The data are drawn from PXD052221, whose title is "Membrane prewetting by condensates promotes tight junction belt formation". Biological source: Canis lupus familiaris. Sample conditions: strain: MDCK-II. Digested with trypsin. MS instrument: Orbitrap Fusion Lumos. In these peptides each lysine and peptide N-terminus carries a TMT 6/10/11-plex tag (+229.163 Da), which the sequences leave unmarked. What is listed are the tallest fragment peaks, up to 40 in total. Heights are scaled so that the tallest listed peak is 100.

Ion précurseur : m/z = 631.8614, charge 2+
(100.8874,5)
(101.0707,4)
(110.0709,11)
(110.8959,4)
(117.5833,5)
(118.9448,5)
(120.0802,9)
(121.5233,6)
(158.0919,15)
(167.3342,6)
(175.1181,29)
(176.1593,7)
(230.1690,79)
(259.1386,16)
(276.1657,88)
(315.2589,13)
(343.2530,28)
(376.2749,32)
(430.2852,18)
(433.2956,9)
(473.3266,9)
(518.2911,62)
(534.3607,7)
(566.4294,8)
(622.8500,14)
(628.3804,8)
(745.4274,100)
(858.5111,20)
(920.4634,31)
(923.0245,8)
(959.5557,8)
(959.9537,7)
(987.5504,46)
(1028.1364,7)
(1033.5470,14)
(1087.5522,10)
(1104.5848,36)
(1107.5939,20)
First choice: LSLSDIETR (almost certain, 99%)
PTMs: only the fixed ones; Chemical formula: C51[13C]4H96N13[15N]O19; Precursor mass error: +0.1 ppm; Backbone bonds with an ion: 6 of 8; Species: Canis lupus; Measured neutral mass: 1261.708 Da
Explained peaks:
(100.8874,5) = ?
(101.0707,4) = ?
(110.0709,11) = ?
(110.8959,4) = ?
(117.5833,5) = ?
(118.9448,5) = ?
(120.0802,9) = ?
(121.5233,6) = ?
(158.0919,15) = y1-17
(167.3342,6) = ?
(175.1181,29) = y1
(176.1593,7) = ?
(230.1690,79) = cleaved tag
(259.1386,16) = y2-17
(276.1657,88) = y2
(315.2589,13) = a1
(343.2530,28) = b1
(376.2749,32) = ?
(430.2852,18) = b2
(433.2956,9) = ?
(473.3266,9) = ?
(518.2911,62) = y4
(534.3607,7) = ?
(566.4294,8) = ?
(622.8500,14) = precursor-18(2+)
(628.3804,8) = ?
(745.4274,100) = b5
(858.5111,20) = b6
(920.4634,31) = y8
(923.0245,8) = ?
(959.5557,8) = a7
(959.9537,7) = ?
(987.5504,46) = b7
(1028.1364,7) = ?
(1033.5470,14) = ?
(1087.5522,10) = ?
(1104.5848,36) = ?
(1107.5939,20) = ?